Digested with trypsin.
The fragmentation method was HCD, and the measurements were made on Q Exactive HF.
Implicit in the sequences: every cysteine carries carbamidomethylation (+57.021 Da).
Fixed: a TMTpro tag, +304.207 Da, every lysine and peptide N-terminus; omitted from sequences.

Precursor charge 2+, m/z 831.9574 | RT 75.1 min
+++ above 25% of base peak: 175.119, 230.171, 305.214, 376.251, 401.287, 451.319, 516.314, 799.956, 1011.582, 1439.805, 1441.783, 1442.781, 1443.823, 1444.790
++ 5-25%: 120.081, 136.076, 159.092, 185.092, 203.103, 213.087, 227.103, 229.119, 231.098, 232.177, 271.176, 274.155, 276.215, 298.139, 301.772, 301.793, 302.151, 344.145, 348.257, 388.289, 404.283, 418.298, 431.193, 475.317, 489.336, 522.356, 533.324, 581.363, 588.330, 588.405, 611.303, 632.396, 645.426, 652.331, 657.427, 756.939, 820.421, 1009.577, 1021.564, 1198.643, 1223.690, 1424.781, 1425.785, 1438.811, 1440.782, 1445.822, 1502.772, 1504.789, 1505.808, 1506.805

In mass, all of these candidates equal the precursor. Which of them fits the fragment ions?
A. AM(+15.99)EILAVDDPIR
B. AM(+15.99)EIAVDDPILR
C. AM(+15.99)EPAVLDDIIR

Candidate C.

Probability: 0.99
Fragment annotation: y1+ (175.119), y3+ (401.287), y4+ (516.314), y9+ (1011.582), b1+ (376.251), b3+ (652.331), b5+ (820.421), y2-NH3+ (271.176), b3-CH4SO+ (588.330), a1+ (348.257), precursor-CH4SO++ (799.956), EPA internal (298.139), LDD internal (344.145), PAVLDD internal (611.303), cleaved tag (305.214)